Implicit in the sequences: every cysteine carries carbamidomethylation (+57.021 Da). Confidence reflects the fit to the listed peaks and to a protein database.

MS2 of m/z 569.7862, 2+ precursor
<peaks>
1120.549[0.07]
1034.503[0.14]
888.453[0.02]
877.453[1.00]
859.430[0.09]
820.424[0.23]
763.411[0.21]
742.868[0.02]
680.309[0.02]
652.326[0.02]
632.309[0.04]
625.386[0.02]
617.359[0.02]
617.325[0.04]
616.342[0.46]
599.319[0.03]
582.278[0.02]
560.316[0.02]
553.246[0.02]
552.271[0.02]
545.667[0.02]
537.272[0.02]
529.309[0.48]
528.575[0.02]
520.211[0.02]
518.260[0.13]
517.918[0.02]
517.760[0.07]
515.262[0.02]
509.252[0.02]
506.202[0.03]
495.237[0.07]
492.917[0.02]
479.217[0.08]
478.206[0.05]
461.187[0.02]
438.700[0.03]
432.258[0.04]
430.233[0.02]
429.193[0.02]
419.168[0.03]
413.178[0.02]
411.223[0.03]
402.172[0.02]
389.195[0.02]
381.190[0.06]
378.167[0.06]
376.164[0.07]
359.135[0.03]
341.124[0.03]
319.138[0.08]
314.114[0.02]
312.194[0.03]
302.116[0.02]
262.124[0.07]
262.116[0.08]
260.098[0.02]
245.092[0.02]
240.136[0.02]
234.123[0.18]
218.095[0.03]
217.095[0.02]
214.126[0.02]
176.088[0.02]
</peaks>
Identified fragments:
- y(4), 432.26
- y(5), 529.31
- y(6), 616.34
- y(7), 763.41
- y(8), 820.42
- y(9), 877.45
- b(2), 262.12
- b(3), 319.14
- b(4), 376.16
- y(6)-NH3, 599.32
- y(9)-H2O, 859.43
- b(2)-NH3, 245.09
- b(3)-NH3, 302.12
- b(4)-NH3, 359.14
- b(5)-NH3, 506.20
- a(2), 234.12
Interpretation: NFGGFSPSVAR (confidence 99%)
Chemical formula: C51H75N15O15
Calculated mass: 1137.5567 Da
Explained intensity: 65%
Protein's organism: Caulobacter vibrioides
Observed mass: 1137.558 Da
Order taken from the database: N1-F2, S8-R11

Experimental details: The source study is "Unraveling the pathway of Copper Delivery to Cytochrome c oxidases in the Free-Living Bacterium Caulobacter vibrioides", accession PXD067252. The biological source of the sample is Caulobacter vibrioides NA1000. The sample: strain: NA1000; material: whole cells. Digestion enzyme: trypsin. These spectra were measured on timsTOF Pro.